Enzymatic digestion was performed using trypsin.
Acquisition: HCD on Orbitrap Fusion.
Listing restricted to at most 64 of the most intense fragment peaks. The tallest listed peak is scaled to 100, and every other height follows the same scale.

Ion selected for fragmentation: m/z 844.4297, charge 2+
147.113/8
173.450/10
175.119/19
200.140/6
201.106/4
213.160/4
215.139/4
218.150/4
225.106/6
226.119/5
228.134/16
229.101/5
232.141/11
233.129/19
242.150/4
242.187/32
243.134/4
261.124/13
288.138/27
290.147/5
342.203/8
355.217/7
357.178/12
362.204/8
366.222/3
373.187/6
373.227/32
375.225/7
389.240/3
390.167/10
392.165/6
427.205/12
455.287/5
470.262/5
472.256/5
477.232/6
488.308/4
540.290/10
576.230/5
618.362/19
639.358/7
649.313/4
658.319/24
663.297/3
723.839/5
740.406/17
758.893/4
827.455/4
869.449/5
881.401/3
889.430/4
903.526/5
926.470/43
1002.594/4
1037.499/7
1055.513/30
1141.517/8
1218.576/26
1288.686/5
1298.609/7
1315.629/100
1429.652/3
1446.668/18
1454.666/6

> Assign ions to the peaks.
175.119 y1+
201.106 internal MP-CO
213.160 internal VI
229.101 internal MP
233.129 internal PY-CO
242.187 b2+
261.124 internal PY
290.147 y2+
355.217 b3-H2O+
373.227 b3+
390.167 internal PYE
392.165 internal MPY
427.205 y3+
540.290 y4+
576.230 internal PYEGE
639.358 y5+
649.313 y11-H2O++
658.319 y11++
723.839 y12++
740.406 y6+
869.449 y7+
926.470 y8+
1037.499 y9-H2O+
1055.513 y9+
1218.576 y10+
1298.609 y11-NH3+
1315.629 y11+
1429.652 y12-NH3+
1446.668 y12+

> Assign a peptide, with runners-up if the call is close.
LKMPYEGETVIHDR
Match confidence: near certain, 99%

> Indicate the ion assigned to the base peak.
The peak at m/z 1315.629 is the ion y11+, which here means the last 11 residues (PYEGETVIHDR), charge 1+.

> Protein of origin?
Glutamate--tRNA ligase (gltX, Q8RDZ8), residues 161 to 174.